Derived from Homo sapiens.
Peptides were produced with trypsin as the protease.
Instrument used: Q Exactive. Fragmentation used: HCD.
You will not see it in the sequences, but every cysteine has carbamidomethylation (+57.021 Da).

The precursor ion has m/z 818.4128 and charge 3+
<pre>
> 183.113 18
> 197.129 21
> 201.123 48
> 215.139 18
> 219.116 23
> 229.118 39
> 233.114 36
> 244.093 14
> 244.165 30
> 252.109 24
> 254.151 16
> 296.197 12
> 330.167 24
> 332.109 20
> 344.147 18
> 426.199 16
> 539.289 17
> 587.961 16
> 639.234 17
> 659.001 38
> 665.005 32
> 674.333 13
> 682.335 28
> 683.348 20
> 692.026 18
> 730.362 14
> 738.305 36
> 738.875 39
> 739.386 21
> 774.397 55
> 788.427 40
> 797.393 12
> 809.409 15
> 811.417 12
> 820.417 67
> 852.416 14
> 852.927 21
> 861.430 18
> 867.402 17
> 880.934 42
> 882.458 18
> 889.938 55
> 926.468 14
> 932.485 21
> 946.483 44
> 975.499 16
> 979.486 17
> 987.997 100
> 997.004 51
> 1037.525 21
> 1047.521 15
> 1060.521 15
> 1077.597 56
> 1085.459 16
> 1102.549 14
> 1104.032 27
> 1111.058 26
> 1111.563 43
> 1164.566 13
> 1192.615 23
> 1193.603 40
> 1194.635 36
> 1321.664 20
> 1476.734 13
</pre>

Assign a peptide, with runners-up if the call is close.
NHEEEVKGLQAQIASSGLTVEVD
Estimated confidence: 0.99

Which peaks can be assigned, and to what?
* 183.113 = int TV-H2O
* 197.129 = int LT-H2O
* 201.123 = int TV
* 215.139 = int LT
* 229.118 = int EV
* 233.114 = y2
* 252.109 = b2
* 330.167 = int TVE
* 344.147 = y3-H2O
* 639.234 = b5
* 682.335 = b12²⁺
* 730.362 = b13-NH3²⁺
* 738.305 = b6
* 738.875 = b13²⁺
* 774.397 = b14²⁺
* 852.416 = b16-H2O²⁺
* 861.430 = b16²⁺
* 880.934 = b17-H2O²⁺
* 889.938 = b17²⁺
* 946.483 = b18²⁺
* 987.997 = b19-H2O²⁺
* 997.004 = b19²⁺
* 1037.525 = b20-H2O²⁺
* 1102.549 = b21-NH3²⁺
* 1111.058 = b21²⁺
* 1111.563 = b21²⁺+i
* 1164.566 = b10
* 1476.734 = b13

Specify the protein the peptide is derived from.
Keratin, type I cytoskeletal 18 (KRT18, P05783), residues 216 to 238.

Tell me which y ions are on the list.
y2.

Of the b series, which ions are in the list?
b2, b5, b6, b10, b12, b13, b14, b16, b17, b18, b19 and b21.